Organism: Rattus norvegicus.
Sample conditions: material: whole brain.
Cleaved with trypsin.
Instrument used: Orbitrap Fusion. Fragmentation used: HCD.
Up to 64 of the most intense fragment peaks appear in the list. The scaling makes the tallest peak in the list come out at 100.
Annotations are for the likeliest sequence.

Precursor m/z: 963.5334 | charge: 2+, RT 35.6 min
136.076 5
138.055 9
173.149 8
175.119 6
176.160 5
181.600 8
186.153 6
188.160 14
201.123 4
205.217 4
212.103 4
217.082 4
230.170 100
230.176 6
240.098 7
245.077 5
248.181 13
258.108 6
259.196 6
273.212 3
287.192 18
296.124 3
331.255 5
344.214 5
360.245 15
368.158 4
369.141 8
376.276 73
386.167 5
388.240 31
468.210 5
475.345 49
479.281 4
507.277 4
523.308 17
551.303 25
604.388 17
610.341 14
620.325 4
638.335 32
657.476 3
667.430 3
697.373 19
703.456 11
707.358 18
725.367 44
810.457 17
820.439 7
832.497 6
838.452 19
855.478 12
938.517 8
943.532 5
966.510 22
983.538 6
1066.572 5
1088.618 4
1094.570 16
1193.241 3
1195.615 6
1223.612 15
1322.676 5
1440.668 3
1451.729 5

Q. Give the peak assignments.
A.
376.28  y1
475.35  y2
604.39  y3
703.46  y4
832.50  y5
1088.62  y7
820.44  y12^2
287.19  b1
388.24  b2
551.30  b3
638.34  b4
725.37  b5
838.45  b6
966.51  b7
1094.57  b8
1223.61  b9
1322.68  b10
1451.73  b11
943.53  y6-17
620.33  b4-18
707.36  b5-18
259.20  a1
360.25  a2
523.31  a3
610.34  a4
697.37  a5
810.46  a6
938.52  a7
1066.57  a8
1195.62  a9
201.12  int. SL
240.10  int. QE-18
258.11  int. QE
368.16  int. QQE-18
386.17  int. QQE
136.08  immonium Y
230.17  tag ion

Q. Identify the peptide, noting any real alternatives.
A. [TMT6plex]-GTYSSLQQEVEVK[TMT6plex]
Match probability: 0.99

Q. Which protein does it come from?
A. Kinesin-like protein KIF3C (Kif3c, O55165), residues 574 to 586.